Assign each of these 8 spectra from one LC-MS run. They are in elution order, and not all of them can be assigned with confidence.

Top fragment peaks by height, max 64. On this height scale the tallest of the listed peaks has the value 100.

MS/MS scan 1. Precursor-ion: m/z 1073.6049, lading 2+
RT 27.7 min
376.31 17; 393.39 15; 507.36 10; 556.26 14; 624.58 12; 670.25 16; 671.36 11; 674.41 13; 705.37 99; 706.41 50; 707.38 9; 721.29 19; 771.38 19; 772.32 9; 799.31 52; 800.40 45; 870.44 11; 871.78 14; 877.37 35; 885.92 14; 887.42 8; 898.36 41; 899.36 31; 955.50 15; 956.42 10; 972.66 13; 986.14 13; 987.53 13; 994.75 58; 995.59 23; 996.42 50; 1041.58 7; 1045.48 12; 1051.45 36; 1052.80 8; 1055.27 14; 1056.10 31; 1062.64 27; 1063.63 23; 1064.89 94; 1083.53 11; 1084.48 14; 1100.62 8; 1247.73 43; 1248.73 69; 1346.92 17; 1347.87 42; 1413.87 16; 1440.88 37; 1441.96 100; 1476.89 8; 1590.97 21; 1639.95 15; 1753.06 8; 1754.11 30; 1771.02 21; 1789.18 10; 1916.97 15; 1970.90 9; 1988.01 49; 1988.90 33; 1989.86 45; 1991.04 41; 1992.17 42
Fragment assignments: {"705.37": "y4", "1064.89": "precursor-NH3++", "799.31": "b4", "706.41": "y4 isotope", "1247.73": "y7", "898.36": "b5", "1440.88": "b8", "877.37": "y11++", "1062.64": "y5", "1063.63": "y5 isotope", "771.38": "a4", "376.31": "y1", "1346.92": "y8", "670.25": "b3", "393.39": "b1", "955.50": "b6", "556.26": "b2", "674.41": "y8++", "624.58": "y7++", "1083.53": "b7", "870.44": "a5", "507.36": "y2", "956.42": "b6 isotope", "1753.06": "y11"}
Top hit: (+229.16)-YYNEVGQK(+229.16)PTMK(+229.16) at M+1
Conf.: low, 55%
Other candidates: (+229.16)-YYNEVGQ(+0.98)K(+229.16)PTMK(+229.16) - low, 40%
Either deamidation, or the instrument picked a heavier isotope.
Source protein: Ferrochelatase, mitochondrial (Fech, P22315); Species: Mus musculus

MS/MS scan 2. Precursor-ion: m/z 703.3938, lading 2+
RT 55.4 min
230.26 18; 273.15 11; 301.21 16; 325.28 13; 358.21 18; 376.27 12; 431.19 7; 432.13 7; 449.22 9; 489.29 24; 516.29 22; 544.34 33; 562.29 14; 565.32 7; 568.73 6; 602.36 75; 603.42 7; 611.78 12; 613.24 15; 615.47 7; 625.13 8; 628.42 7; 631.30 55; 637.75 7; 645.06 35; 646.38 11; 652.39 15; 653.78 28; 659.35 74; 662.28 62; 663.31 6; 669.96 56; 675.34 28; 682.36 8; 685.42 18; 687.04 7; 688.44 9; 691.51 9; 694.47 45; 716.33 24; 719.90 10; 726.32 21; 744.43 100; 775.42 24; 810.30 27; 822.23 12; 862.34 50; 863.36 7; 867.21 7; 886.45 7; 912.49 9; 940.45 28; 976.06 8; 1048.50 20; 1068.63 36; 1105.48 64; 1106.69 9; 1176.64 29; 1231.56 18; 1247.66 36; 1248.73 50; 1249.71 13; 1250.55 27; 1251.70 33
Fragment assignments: {"744.43": "b5", "1105.48": "y9", "662.28": "y5", "631.30": "b4", "862.34": "y7", "694.47": "precursor-H2O++", "1068.63": "b8", "544.34": "b3", "940.45": "b7", "775.42": "y6", "516.29": "a3", "726.32": "b5-H2O", "1048.50": "y8", "358.21": "b2", "1231.56": "b9", "301.21": "b1", "613.24": "b4-H2O", "273.15": "a1", "912.49": "a7", "449.22": "y3-NH3", "863.36": "y7 isotope", "565.32": "y4", "663.31": "y5 isotope"}
Top hit: (+229.16)-AGWSLPVQYR
Conf.: very high, 99%
Elemental formula: C63[13C]4H101N16[15N]O16; Bond coverage: 9 of 9; Source protein: Aminomethyltransferase, mitochondrial (Amt, Q8CFA2); Species: Mus musculus; Order not shown by the fragments: none

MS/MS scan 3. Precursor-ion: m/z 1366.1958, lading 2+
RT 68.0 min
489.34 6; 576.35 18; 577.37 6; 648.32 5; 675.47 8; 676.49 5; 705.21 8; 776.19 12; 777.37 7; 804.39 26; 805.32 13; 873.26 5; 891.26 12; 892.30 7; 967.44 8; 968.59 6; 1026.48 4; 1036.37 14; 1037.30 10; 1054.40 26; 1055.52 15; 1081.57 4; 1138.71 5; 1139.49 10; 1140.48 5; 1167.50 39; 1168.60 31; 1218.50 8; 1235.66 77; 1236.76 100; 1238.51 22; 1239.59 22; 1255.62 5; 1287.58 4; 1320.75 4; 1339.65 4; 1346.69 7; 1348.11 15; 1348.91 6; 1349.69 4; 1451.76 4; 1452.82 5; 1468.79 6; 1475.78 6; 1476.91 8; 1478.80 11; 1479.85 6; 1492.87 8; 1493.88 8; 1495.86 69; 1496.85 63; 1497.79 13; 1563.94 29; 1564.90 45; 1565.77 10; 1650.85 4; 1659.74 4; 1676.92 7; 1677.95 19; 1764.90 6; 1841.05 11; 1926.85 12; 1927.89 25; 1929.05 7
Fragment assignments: {"1235.66": "y9", "1167.50": "b9", "1168.60": "b9 isotope", "1563.94": "y12", "804.39": "b6 or y5", "1054.40": "b8", "1238.51": "b10", "1239.59": "b10 isotope", "576.35": "y3", "1055.52": "b8 isotope", "1036.37": "b8-H2O", "1926.85": "b16", "891.26": "b7", "1139.49": "a9", "1037.30": "b8-H2O isotope", "1492.87": "y11", "675.47": "y4", "705.21": "b5", "1493.88": "y11 isotope", "967.44": "y6", "892.30": "b7 isotope", "1346.69": "y10-H2O", "1676.92": "y13", "577.37": "y3 isotope", "489.34": "y2", "968.59": "y6 isotope", "1475.78": "y11-NH3", "1138.71": "y8", "873.26": "b7-H2O", "648.32": "b4", "1659.74": "y13-NH3", "1026.48": "a8", "1081.57": "y7"}
Top hit: (+229.16)-NGSC(+57.02)GVSYIAQEPGNYEVSIK(+229.16) at M+1
Conf.: high, 85%
Other candidates: (+229.16)-N(+0.98)GSC(+57.02)GVSYIAQEPGNYEVSIK(+229.16) - very low, 10%
Either deamidation, or the instrument picked a heavier isotope.
Elemental formula: C113[13C]8H190N28[15N]2O39S; Bond coverage: 14 of 20; Source protein: Filamin-B (Flnb, Q80X90); Species: Mus musculus; Order not shown by the fragments: N1-C4, V6-S7, Q11-E12, I20-K21

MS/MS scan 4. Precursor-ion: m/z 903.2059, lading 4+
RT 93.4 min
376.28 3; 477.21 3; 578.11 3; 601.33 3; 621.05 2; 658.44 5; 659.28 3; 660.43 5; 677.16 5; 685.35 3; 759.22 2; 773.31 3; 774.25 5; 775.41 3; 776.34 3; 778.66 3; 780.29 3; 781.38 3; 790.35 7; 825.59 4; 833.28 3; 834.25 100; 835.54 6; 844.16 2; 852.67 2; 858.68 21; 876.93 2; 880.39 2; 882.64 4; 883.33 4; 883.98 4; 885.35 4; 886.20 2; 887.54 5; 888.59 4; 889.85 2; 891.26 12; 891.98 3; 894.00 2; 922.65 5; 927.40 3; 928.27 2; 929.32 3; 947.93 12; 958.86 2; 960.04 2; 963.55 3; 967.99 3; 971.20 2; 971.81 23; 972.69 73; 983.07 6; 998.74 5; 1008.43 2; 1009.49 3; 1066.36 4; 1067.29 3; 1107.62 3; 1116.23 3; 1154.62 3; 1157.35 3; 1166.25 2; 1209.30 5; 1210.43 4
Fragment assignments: {"834.25": "y14++", "971.81": "b15++", "858.68": "b13++", "947.93": "y16++", "983.07": "y17++", "887.54": "y6", "658.44": "y4", "888.59": "y6 isotope", "376.28": "y1", "601.33": "y3", "1154.62": "y9"}
Top hit: (+229.16)-SVTVTC(+57.02)EFFESQAQVPGDENPAVTQGPQK(+229.16) at M+1
Conf.: high, 90%
Elemental formula: C151[13C]8H248N38[15N]2O53S; Bond coverage: 8 of 28; Source protein: Fetuin-B (Fetub, Q9QXC1); Species: Mus musculus; Order not shown by the fragments: S1-Q12, Q14-V15, P16-N20, P21-V23, T24-Q25, P27-Q28

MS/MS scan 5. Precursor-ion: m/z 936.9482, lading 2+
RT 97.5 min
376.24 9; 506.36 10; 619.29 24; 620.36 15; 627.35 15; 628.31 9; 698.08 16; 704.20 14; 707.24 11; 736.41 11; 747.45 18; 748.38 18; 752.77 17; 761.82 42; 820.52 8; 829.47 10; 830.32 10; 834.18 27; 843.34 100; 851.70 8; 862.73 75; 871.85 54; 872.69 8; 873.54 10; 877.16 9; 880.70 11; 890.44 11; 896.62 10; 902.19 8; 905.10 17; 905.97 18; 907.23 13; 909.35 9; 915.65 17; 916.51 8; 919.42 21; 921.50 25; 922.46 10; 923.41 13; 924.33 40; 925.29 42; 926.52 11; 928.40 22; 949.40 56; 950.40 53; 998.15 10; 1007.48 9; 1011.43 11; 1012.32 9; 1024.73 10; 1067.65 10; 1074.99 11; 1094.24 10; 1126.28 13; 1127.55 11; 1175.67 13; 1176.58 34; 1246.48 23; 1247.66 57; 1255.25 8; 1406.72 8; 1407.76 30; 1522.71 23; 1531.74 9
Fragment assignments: {"949.40": "b6", "924.33": "y8", "921.50": "a6", "619.29": "b3", "1246.48": "b9", "747.45": "b4", "698.08": "y6", "627.35": "y5", "1126.28": "y10", "1175.67": "b8", "1011.43": "y9", "506.36": "b2", "1012.32": "y9 isotope", "1406.72": "b10"}
Top hit: (+229.16)-LYLQDSPEAC(+57.02)DYGL
Conf.: very high, 99%
Elemental formula: C80[13C]4H126N17[15N]O28S; Bond coverage: 8 of 13; Source protein: Glutathione S-transferase omega-1 (Gsto1, O09131); Species: Mus musculus; Order not shown by the fragments: L1-Y2, P7-E8, D11-L14

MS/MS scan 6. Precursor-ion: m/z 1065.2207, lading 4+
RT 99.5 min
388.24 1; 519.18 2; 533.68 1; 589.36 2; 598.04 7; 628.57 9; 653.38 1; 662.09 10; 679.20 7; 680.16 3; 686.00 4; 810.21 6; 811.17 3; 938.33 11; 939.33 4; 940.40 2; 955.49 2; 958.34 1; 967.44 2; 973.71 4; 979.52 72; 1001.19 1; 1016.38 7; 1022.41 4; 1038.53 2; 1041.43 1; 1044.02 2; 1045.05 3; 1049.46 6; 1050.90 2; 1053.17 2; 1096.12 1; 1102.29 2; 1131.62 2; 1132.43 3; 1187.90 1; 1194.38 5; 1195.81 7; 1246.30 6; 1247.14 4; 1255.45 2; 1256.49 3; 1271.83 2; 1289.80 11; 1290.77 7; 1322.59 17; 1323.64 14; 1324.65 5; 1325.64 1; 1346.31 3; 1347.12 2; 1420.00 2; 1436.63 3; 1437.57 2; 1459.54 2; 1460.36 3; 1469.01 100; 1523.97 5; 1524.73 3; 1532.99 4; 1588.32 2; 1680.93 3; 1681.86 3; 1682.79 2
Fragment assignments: {"979.52": "y25+++", "1322.59": "b9", "1323.64": "b9 isotope", "1289.80": "y22++", "938.33": "b6", "662.09": "b9++ or b4-NH3", "628.57": "y10++", "679.20": "b4", "1246.30": "y21++", "1049.46": "b7-NH3", "810.21": "b5", "1194.38": "b8", "939.33": "b6 isotope", "686.00": "y11++", "680.16": "b4 isotope", "811.17": "b5 isotope", "1346.31": "y23++", "1255.45": "y10", "1131.62": "y19++", "519.18": "b3"}
Top hit: (+229.16)-GTMC(+57.02)MQQQQPM(+15.99)LSTQDFNMAAEIDPMNSDVYHHR at M+1
Conf.: low, 60%
Other candidates: (+229.16)-GTMC(+57.02)MQQQQPM(+15.99)LSTQDFN(+0.98)MAAEIDPMNSDVYHHR - very low, 10%; (+229.16)-GTMC(+57.02)MQQQQPM(+15.99)LSTQ(+0.98)DFNMAAEIDPMNSDVYHHR - very low, 5%

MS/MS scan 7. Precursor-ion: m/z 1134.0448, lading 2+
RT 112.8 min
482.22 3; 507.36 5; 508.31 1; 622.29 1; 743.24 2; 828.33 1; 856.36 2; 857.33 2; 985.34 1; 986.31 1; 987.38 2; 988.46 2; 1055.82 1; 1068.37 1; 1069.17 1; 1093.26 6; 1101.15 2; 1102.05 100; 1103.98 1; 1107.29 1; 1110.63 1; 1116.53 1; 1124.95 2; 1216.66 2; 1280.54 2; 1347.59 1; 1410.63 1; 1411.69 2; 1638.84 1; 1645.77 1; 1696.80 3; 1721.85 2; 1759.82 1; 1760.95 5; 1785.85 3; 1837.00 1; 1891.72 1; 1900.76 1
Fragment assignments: {"507.36": "y2", "482.22": "b2", "987.38": "b6", "856.36": "b5", "743.24": "b4", "988.46": "b6 isotope", "857.33": "b5 isotope", "508.31": "y2 isotope", "622.29": "y3"}
Top hit: (+229.16)-HDFNIMFM(+15.99)SFEDMK(+229.16) at M+1
Conf.: low, 40%
Other candidates: (+229.16)-HDFNIM(+15.99)FMSFEDMK(+229.16) at M+1 - low, 40%; (+229.16)-HDFN(+0.98)IMFM(+15.99)SFEDMK(+229.16) - very low, 10%

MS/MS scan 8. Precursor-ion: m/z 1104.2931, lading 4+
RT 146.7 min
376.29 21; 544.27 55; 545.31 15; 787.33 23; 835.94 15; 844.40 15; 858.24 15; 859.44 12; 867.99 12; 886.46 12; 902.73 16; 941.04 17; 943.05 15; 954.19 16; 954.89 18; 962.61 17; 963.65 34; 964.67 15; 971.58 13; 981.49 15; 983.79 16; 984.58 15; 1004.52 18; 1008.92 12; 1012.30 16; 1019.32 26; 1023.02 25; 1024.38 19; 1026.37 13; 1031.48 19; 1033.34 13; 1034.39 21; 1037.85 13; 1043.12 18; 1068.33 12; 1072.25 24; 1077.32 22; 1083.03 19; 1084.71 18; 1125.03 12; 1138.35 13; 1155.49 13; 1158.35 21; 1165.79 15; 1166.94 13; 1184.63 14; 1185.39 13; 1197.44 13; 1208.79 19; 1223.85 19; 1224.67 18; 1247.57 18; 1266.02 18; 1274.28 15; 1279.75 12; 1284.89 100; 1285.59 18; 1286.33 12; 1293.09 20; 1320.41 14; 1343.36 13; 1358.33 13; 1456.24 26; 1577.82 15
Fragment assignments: {"1284.89": "b22-H2O++", "544.27": "y3", "1456.24": "b25-H2O++", "787.33": "b5", "376.29": "y1", "1024.38": "b8-H2O", "1247.57": "y20++", "545.31": "y3 isotope", "1155.49": "b9", "1358.33": "b23++"}
Top hit: (+229.16)-INC(+57.02)VAPGTIYSQTAVDNYGEM(+15.99)GQTLFEMAFDSIPAK(+229.16) at M+1
Conf.: low, 50%
Other candidates: (+229.16)-INC(+57.02)VAPGTIYSQTAVDNYGEMGQTLFEM(+15.99)AFDSIPAK(+229.16) at M+1 - very low, 35%
The fragments leave the site open.
Source protein: Peroxisomal trans-2-enoyl-CoA reductase (Pecr, Q99MZ7); Species: Mus musculus

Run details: The biological source of the sample is Mus musculus. Liver proteomes from male and female mice of 58 Collaborative Cross inbred strains were profiled to study genetic and sex regulation of protein abundance and map protein QTLs. Samples were multiplexed in twelve TMT11plex sets with a pooled reference channel, each fractionated before LC-MS/MS. Experimental condition: material: liver; strain: Collaborative Cross inbred strains (mixed); mixed: 10 Collaborative Cross mice of both sexes plus pooled reference channel. Proteolytic enzyme: trypsin. Acquisition details: instrument Orbitrap Fusion Lumos, fragmentation CID. Low-resolution MS/MS; allow 0.5 m/z on fragment masses.